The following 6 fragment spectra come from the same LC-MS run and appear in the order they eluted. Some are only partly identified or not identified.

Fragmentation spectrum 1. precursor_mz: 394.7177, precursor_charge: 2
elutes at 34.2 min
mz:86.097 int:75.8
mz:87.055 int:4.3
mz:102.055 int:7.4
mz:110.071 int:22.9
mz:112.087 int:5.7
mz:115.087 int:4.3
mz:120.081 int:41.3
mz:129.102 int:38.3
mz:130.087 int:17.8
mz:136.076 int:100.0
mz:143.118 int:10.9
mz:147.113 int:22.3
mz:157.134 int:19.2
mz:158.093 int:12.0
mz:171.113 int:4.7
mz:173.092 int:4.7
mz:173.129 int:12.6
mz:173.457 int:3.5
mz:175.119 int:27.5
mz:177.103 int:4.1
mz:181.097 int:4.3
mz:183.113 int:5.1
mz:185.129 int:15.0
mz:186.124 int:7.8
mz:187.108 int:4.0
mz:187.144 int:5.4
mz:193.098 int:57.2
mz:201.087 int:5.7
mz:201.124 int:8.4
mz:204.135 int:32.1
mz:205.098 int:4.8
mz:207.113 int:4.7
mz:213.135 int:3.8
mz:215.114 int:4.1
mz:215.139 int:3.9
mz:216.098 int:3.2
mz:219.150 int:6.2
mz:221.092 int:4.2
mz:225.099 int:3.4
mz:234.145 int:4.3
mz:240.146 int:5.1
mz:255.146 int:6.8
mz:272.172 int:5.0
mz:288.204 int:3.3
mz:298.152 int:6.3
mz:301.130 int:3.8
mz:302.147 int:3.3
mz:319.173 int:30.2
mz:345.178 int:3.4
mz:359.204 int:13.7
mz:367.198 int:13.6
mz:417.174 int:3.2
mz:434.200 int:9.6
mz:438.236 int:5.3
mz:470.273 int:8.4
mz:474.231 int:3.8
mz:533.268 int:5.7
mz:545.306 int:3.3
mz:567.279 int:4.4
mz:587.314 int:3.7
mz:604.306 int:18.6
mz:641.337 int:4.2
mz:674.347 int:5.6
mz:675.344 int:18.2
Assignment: IAAVDSGR, probability 0.99
Molecular formula: C32H57N11O12
Species: Fusobacterium nucleatum
Ion assignments:
- immonium L/I, 86.097
- y3, 319.173
- y1, 175.119
- a2, 157.134
- y6, 604.306
- y7, 675.344
- b2, 185.129
- y1-NH3, 158.093
- y4, 434.200
- y5, 533.268
- immonium R-NH3, 112.087
- y2-NH3, 215.114
- y3-NH3, 302.147
- y4-NH3, 417.174

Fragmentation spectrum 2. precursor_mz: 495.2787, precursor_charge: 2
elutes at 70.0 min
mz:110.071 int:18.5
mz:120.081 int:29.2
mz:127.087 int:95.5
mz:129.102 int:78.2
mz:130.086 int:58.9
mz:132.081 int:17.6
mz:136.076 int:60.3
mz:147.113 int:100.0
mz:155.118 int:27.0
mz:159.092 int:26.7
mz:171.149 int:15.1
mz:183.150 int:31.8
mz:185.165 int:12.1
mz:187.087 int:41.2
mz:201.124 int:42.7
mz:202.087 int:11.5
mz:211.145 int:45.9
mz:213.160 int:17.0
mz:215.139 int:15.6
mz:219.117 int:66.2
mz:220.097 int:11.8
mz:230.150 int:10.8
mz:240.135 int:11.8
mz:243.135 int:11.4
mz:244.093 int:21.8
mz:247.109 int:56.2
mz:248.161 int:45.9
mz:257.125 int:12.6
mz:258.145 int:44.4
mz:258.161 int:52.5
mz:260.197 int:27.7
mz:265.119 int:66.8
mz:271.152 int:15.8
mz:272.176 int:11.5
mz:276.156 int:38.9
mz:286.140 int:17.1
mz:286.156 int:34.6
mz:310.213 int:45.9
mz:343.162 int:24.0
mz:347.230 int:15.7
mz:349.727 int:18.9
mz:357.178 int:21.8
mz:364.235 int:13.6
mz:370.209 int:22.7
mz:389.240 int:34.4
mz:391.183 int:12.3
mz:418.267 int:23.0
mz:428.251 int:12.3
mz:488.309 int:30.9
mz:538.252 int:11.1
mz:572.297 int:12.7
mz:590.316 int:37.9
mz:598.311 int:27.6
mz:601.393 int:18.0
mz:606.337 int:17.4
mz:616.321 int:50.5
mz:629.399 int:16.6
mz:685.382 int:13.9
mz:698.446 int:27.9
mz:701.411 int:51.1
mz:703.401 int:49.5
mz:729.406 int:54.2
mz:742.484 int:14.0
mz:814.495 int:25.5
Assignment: VWIGDAVTK isolated at M+1, probability 0.99
Molecular formula: C46H73N11O13
Species: Fusobacterium nucleatum
Ion assignments:
- y1, 147.113
- y1-H2O, 129.102
- y1-NH3, 130.086
- a2, 258.161
- y7, 703.401
- y2, 248.161
- y5-H2O++, 258.145
- y4-NH3++, 201.124
- y6, 590.316
- b2, 286.156
- immonium W, 159.092
- int GDAV, 343.162
- y4, 418.267
- int IGDA, 357.178
- int GDA, 244.093
- int IGD, 286.140
- y3, 347.230
- y2-H2O, 230.150

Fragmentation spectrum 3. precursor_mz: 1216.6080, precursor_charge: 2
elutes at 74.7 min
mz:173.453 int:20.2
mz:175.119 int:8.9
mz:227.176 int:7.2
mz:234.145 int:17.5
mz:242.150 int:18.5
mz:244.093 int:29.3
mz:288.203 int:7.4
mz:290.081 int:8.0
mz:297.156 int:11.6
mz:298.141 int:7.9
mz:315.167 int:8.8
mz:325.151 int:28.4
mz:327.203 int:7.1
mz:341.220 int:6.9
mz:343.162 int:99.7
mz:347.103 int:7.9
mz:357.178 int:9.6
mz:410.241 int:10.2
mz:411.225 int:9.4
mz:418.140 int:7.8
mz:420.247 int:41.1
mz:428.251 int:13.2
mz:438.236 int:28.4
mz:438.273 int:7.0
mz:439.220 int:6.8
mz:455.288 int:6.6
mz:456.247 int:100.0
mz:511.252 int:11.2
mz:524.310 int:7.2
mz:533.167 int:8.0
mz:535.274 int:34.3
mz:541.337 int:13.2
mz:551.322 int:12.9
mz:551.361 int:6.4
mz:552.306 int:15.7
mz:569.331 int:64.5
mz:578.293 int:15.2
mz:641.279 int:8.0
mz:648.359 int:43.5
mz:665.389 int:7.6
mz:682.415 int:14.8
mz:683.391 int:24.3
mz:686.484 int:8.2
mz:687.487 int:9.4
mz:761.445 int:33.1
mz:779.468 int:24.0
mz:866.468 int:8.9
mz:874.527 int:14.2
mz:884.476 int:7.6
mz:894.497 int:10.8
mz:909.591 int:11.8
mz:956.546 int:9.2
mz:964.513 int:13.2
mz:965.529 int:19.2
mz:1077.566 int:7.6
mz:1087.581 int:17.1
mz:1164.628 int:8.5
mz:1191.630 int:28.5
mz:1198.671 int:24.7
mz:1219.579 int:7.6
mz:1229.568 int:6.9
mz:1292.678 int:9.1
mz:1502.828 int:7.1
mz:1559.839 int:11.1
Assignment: AGIVC(+57.02)EGAN(+0.98)GPITPEADEVLYKK, probability 0.80; else AGIVC(+57.02)EGANGPITPEADEVLYKK isolated at M+1, probability 0.10
Species: Fusobacterium nucleatum
Ion assignments for the first candidate:
- y10, 1191.630
- y6, 779.468
- y8, 965.529
- b3, 242.150
- y14, 1559.839
- y7, 894.497
- y11, 1292.678
- y13, 1502.828
- y3, 438.273
- b4, 341.220
- y4, 551.361

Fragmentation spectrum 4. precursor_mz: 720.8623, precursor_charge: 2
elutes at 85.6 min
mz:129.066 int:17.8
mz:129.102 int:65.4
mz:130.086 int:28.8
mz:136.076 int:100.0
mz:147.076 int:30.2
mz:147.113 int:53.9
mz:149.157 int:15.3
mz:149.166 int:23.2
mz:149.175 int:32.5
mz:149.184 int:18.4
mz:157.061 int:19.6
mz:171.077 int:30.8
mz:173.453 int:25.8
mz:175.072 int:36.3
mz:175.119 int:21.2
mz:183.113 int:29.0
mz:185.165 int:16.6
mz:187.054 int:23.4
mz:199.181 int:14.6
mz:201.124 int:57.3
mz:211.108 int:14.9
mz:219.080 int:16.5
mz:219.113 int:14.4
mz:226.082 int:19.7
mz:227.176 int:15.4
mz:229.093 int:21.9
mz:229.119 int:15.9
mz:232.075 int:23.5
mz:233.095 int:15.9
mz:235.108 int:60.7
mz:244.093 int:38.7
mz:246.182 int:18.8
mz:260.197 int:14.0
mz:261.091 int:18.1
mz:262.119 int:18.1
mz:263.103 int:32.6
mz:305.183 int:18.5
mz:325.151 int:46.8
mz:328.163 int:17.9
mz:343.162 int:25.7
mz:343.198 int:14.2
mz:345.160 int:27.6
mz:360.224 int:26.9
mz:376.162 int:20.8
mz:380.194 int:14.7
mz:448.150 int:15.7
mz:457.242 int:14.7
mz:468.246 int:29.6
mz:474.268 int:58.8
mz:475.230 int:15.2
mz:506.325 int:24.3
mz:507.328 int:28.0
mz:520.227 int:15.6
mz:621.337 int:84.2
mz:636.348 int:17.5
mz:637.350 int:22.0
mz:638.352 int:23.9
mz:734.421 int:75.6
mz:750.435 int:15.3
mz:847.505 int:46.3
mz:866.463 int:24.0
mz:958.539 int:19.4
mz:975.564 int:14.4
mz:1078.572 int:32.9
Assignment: EVNMVVEGIYSAK isolated at M+2, probability 0.85
Molecular formula: C63H103N15O21S
Species: Fusobacterium nucleatum
Ion assignments:
- immonium Y, 136.076
- y1-H2O, 129.102
- y9-H2O++, 474.268
- a2, 201.124
- y1, 147.113
- b3-H2O, 325.151
- y4, 468.246
- y1-NH3, 130.086
- int VNM, 345.160
- b3, 343.162
- y8, 866.463
- y6, 638.352
- y3, 305.183
- b2, 229.119
- b2-H2O, 211.108

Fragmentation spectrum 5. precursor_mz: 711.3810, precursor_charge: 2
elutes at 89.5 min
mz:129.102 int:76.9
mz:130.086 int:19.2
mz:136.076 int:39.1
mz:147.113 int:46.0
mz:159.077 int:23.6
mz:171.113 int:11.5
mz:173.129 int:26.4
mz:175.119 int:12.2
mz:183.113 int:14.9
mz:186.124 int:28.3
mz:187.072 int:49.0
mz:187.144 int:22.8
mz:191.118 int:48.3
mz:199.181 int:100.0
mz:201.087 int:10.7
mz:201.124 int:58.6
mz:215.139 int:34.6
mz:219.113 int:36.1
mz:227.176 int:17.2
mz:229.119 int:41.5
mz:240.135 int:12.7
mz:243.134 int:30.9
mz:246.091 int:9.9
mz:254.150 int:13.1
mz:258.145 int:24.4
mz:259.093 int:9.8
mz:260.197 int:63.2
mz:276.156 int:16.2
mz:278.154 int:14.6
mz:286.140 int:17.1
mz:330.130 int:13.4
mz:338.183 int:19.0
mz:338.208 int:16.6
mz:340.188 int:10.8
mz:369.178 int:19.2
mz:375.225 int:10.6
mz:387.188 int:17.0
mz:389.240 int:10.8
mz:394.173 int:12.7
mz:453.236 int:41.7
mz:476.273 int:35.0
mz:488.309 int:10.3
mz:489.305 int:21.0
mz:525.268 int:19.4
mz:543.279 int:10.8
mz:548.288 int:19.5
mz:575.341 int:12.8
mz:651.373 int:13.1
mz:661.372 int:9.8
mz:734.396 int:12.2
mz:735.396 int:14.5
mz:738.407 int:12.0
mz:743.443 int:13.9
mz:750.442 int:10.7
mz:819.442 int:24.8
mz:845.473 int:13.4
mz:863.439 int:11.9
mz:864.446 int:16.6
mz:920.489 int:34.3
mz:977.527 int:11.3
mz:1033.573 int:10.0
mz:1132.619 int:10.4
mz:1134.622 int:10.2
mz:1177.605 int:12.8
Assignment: GEVTLTGTLGNVMK isolated at M+2, probability 0.99
Molecular formula: C60H106N16O21S
Species: Fusobacterium nucleatum
Ion assignments:
- y1-H2O, 129.102
- b2, 187.072
- y1, 147.113
- y9, 920.489
- y8, 819.442
- a3, 258.145
- a2, 159.077
- y5, 548.288
- b4-H2O, 369.178
- y1-NH3, 130.086
- b3, 286.140
- b4, 387.188
- y2, 278.154
- y11, 1134.622
- y10, 1033.573
- y6, 661.372

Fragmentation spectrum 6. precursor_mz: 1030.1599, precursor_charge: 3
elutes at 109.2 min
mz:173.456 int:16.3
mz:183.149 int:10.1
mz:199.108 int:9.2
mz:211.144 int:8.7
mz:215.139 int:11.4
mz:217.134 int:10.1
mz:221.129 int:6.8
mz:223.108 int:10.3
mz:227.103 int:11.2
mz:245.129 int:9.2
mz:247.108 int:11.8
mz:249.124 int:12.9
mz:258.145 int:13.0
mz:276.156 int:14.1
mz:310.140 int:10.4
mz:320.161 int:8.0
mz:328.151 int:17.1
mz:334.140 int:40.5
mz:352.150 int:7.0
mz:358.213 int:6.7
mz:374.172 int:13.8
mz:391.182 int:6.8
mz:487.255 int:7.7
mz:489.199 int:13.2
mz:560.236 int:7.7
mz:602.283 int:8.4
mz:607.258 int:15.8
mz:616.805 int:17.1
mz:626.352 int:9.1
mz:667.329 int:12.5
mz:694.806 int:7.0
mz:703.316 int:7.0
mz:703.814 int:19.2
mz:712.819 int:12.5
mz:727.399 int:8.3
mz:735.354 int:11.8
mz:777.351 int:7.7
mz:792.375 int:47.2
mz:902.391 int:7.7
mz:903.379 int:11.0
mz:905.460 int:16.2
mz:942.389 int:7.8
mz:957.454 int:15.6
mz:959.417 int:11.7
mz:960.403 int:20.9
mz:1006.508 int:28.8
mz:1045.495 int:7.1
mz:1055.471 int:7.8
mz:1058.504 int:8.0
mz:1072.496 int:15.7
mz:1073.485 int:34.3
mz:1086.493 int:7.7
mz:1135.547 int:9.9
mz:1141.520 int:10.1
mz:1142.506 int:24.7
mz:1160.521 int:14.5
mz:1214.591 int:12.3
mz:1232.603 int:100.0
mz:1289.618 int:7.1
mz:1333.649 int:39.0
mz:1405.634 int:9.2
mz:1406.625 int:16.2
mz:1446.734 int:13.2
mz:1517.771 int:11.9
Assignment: LPFEDANDGISYTFAITPETLGKTDDEK isolated at M+1, probability 0.85
Molecular formula: C137H207N31O50
Species: Fusobacterium nucleatum
Ion assignments:
- y11, 1232.603
- y7, 792.375
- int SYT-H2O, 334.140
- y12, 1333.649
- y9, 1006.508
- b11-NH3, 1142.506
- y11++, 616.805
- int TPE, 328.151
- y8, 905.460
- b13-NH3, 1406.625
- y5, 607.258
- b10, 1072.496
- y2, 276.156
- int PFE, 374.172
- int PFED, 489.199
- y13, 1446.734
- y2-H2O, 258.145
- int TF, 249.124
- y12++, 667.329
- y11-H2O, 1214.591
- y14, 1517.771
- y6, 735.354
- b9, 959.417
- int IT, 215.139
- int PE, 227.103
- int TPE-H2O, 310.140
- a2, 183.149
- int PF-CO, 217.134
- b11-H2O, 1141.520
- y10, 1135.547
- int TP, 199.108
- b13-H2O, 1405.634
- int PF, 245.129
- int PETLGK, 626.352
- b2, 211.144
- b5, 602.283
- int TFA, 320.161
- b10-NH3, 1055.471
- b9-NH3, 942.389
- b4, 487.255
- b8, 902.391
- int PFEDA, 560.236
- int SYT, 352.150
- y3, 391.182
- int TF-CO, 221.129
- b3, 358.213

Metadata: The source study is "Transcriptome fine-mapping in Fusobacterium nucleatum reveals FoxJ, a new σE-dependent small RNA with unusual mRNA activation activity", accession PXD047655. This one is from Fusobacterium nucleatum subsp. nucleatum ATCC 23726. Conditions of this sample: strain: ATCC 23726; material: cells; genome: NZ_CP028109.1. Digestion was done with trypsin. Run on Orbitrap Fusion, fragmented with HCD.